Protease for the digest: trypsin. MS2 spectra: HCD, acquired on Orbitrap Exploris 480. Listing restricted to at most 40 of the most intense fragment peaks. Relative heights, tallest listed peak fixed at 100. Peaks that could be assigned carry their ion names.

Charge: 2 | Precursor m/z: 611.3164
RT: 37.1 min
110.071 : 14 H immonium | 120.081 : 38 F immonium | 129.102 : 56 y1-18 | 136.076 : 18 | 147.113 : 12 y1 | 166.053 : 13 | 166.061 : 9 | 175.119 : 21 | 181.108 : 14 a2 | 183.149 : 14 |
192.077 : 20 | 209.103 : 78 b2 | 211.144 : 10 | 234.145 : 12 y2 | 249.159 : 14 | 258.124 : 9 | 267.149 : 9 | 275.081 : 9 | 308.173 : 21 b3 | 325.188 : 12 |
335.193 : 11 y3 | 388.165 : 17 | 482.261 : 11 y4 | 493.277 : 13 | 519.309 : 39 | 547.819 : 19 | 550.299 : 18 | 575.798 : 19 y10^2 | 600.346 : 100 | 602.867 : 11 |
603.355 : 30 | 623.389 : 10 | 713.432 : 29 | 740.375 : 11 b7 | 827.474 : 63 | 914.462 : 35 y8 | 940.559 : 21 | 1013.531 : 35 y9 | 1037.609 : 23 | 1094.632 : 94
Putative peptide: AHVGDFIFTSK
How sure: confident, 99%
Other possibilities: none
Modifications: none
Elemental formula: C57H84N14O16
Monoisotopic mass: 1220.6190 Da
Matched intensity: 36%
Bonds covered: 7 of 10
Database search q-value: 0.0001
Precursor neutral mass: 1220.618 Da
Order not shown by the fragments: G4-I7
Likely interfering peptide: KGPLNLPNLTR, 2+, precursor 611.87. Ions: y1 175.119, y5 600.346, b6 623.389, y6 713.432, y7 827.474, y8 940.559, y9 1037.609, y10 1094.632